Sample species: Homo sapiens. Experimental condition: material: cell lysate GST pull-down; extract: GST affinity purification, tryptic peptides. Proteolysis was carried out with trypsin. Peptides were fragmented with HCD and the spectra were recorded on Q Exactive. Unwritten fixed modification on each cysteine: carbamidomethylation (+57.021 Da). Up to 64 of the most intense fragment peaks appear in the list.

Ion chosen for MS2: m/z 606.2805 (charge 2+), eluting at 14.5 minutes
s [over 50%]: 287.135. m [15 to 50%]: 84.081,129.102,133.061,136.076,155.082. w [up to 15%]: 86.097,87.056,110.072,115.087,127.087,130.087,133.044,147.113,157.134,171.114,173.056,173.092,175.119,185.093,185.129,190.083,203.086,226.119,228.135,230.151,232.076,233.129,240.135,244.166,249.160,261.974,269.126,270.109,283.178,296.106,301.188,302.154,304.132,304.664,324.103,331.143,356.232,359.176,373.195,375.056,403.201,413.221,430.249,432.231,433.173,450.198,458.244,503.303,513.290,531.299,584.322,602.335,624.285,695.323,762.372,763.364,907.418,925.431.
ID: TKAMVACYPGN (99%)
Chemical formula: C51H82N14O16S2 | Calculated monoisotopic mass: 1210.5475 Da | Matched intensity: 76% | Bonds covered: 9 of 10 | Observed mass: 1210.546 Da | Termini: one end was not made by the enzyme
Fragment assignments:
133.061	y1 +N
190.083	y2 +G
287.135	y3 +P
450.198	y4 +Y
230.151	b2 +TK
301.188	b3 +A
432.231	b4 +M
531.299	b5 +V
602.335	b6 +A
762.372	b7 +C
925.431	b8 +Y
173.056	y2-NH3
269.126	y3-H2O
270.109	y3-NH3
433.173	y4-NH3
283.178	b3-H2O
513.290	b5-H2O
584.322	b6-H2O
907.418	b8-H2O
503.303	a5
127.087	int(PG-CO)
155.082	int(PG)
171.114	int(VA)
203.086	int(AM)
232.076	int(AC)
296.106	int(CY-CO)
302.154	int(AMV)
324.103	int(CY)
331.143	int(VAC)
373.195	int(AMVA)
430.249	int(KAMV)
84.081	immonium K-NH3
87.056	immonium N
133.044	immonium C(cam)
136.076	immonium Y